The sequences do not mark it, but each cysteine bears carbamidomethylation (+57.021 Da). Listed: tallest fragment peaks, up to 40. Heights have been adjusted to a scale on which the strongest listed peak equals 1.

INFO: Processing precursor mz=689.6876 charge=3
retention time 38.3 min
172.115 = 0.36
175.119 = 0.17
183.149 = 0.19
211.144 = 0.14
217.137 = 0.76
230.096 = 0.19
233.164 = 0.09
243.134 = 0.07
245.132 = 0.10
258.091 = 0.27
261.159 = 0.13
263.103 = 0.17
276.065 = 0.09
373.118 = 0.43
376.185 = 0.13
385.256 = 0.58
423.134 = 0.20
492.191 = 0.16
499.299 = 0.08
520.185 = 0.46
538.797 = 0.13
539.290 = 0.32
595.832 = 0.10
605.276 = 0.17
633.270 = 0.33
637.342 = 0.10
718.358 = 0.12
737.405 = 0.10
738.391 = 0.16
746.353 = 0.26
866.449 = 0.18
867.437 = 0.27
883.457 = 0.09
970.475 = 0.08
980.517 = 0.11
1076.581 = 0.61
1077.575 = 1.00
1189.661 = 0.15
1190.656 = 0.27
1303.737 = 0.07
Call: MIPCDFILPIETHN[+0.9840]PIR (moderate)
Observed mass: 2066.041 Da
Ions assigned: 1077.58 (y9); 217.14 (a2); 385.26 (y3); 520.19 (int(PCDF)); 373.12 (int(PCD)); 633.27 (int(PCDFI)); 539.29 (y9²⁺); 1190.66 (y10); 258.09 (int(PC)); 867.44 (y7); 746.35 (int(PCDFIL)); 423.13 (int(CDF)); 230.10 (int(PC-CO)); 183.15 (int(IP-CO)); 263.10 (int(DF)); 175.12 (y1); 738.39 (y6); 211.14 (int(IP)); 376.19 (int(DFI)); 261.16 (int(FI)); 980.52 (y8); 595.83 (y10²⁺); 637.34 (y5); 245.13 (b2); 276.07 (int(CD)); 233.16 (int(FI-CO)); 243.13 (int(IE)); 1303.74 (y11)

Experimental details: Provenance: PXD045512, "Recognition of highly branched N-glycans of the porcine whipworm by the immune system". Sample: Trichuris suis. Digestion was done with trypsin. Instrument of acquisition: Q Exactive.